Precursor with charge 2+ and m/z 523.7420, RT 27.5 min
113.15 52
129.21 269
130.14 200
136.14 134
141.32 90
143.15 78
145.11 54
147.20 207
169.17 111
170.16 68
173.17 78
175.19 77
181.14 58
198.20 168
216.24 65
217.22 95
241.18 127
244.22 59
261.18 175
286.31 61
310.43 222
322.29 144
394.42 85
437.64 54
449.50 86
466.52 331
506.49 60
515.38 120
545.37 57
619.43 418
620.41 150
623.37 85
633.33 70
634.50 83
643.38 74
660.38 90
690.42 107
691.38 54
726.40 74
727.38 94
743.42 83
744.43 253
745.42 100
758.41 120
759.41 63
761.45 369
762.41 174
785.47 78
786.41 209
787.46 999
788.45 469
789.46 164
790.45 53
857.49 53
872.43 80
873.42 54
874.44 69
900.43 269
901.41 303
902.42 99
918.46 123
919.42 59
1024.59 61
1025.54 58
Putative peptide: DGLTDVYNK with a sodium ion in place of a proton (+21.982 Da); the site is not settled - 0.90
Source protein: Acetyl-CoA acetyltransferase, mitochondrial (ACAT1, P24752); Protein positions: 182-190; Precursor neutral mass: 1045.469 Da
Assignments:
m/z 129.21: y1-H2O
m/z 136.14: imm(Y)
m/z 145.11: a2
m/z 147.20: y1
m/z 173.17: b2
m/z 244.22: y2-NH3
m/z 261.18: y2
m/z 286.31: b3
m/z 466.52: y8 2+
m/z 623.37: b6
m/z 643.38: y5-NH3
m/z 660.38: y5
m/z 743.42: y6-H2O
m/z 744.43: y6-NH3
m/z 745.42: y6-NH3 iso1
m/z 758.41: a7
m/z 761.45: y6
m/z 762.41: y6 iso1
m/z 786.41: b7
m/z 857.49: y7-NH3
m/z 872.43: a8
m/z 874.44: y7
m/z 900.43: b8

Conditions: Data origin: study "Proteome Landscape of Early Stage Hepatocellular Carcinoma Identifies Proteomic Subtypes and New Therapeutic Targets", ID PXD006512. Derived from Homo sapiens. Proteins were subjected to digestion with trypsin. MS/MS on Orbitrap Fusion, fragmentation by HCD. Fragment m/z values are accurate only to about 0.5.